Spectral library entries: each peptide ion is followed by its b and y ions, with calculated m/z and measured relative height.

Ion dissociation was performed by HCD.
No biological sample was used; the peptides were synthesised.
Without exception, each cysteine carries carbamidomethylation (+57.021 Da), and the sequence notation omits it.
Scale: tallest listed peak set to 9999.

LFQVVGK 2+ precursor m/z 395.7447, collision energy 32
> 147.113   9999 y1
> 204.134   8130 y2
> 261.160   1420 b2
> 303.203   8955 y3
> 339.203   302 y6 2+
> 389.218   975 b3
> 402.271   4423 y4
> 488.287   854 b4
> 530.330   4457 y5
> 644.377   763 b6
> 677.398   5082 y6

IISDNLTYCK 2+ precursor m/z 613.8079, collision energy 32
> 147.113   340 y1
> 227.175   2181 b2
> 307.143   2695 y2
> 314.207   195 b3
> 429.234   44 b4
> 470.207   2458 y3
> 543.277   146 b5
> 557.266   48 y9 2+
> 571.254   2348 y4
> 656.361   66 b6
> 684.339   678 y5
> 757.409   23 b7
> 798.381   1300 y6
> 913.408   894 y7
> 1000.440   9999 y8
> 1113.525   1356 y9

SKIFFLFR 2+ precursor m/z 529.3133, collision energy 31
> 175.119   579 y1
> 216.134   4384 b2
> 312.181   82 b5 2+
> 322.187   363 y2
> 329.218   2223 b3
> 435.271   685 y3
> 476.287   317 b4
> 485.797   514 y7 2+
> 582.340   2505 y4
> 623.355   109 b5
> 729.408   9999 y5
> 736.439   44 b6
> 842.492   9979 y6

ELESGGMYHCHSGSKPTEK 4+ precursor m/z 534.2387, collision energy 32
> 147.113   1736 y1
> 243.134   1511 b2
> 417.222   1102 y8 2+
> 474.256   1933 y4
> 477.554   1235 y12 3+
> 485.751   559 y9 2+
> 516.230   857 b5
> 521.234   595 y13 3+
> 540.242   1911 y14 3+
> 559.249   6430 y15 3+
> 565.767   1521 y10 2+
> 588.259   9999 y16 3+
> 620.266   838 b17 3+
> 631.274   1997 y17 3+
> 634.296   3584 y11 2+
> 715.828   2414 y12 2+
> 746.404   793 y7
> 781.348   710 y13 2+
> 809.859   1130 y14 2+
> 833.436   1244 y8
> 838.369   1379 y15 2+
> 881.885   798 y16 2+
> 970.495   454 y9

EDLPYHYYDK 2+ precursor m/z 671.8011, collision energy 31
> 147.113   1784 y1
> 245.077   8149 b2
> 262.140   1835 y2
> 358.161   591 b3
> 363.166   329 y5 2+
> 425.203   1427 y3
> 444.698   431 y6 2+
> 455.214   113 b4
> 493.224   7587 y7 2+
> 549.766   2763 y8 2+
> 588.266   2944 y4
> 607.280   296 y9 2+
> 618.277   73 b5
> 725.325   3679 y5
> 755.336   319 b6
> 888.389   2391 y6
> 918.399   423 b7
> 985.441   9999 y7
> 1081.463   229 b8
> 1098.526   748 y8
> 1196.490   449 b9
> 1213.552   245 y9

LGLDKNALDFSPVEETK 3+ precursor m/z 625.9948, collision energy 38
> 147.113   3352 y1
> 171.113   2949 b2
> 248.160   4213 y2
> 284.197   754 b3
> 351.687   3303 y6 2+
> 356.703   404 b7 2+
> 377.203   1985 y3
> 395.203   619 y7 2+
> 470.759   516 b9 2+
> 506.246   4973 y4
> 527.319   884 b5
> 605.314   3181 y5
> 641.362   1052 b6
> 702.367   9999 y6
> 712.399   3996 b7
> 789.399   3693 y7
> 825.483   1018 b8
> 865.436   457 b16 2+
> 936.467   1682 y8
> 940.510   3308 b9
> 1051.494   1726 y9
> 1164.578   623 y10

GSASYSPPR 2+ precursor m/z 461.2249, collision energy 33
> 145.061   1328 b2
> 175.119   967 y1
> 216.098   342 b3
> 228.632   66 y4 2+
> 272.172   577 y2
> 303.130   637 b4
> 310.164   340 y5 2+
> 353.680   52 y6 2+
> 369.224   5434 y3
> 389.198   42 y7 2+
> 456.257   9999 y4
> 466.193   78 b5
> 553.225   51 b6
> 619.320   6801 y5
> 706.352   6923 y6
> 777.389   1815 y7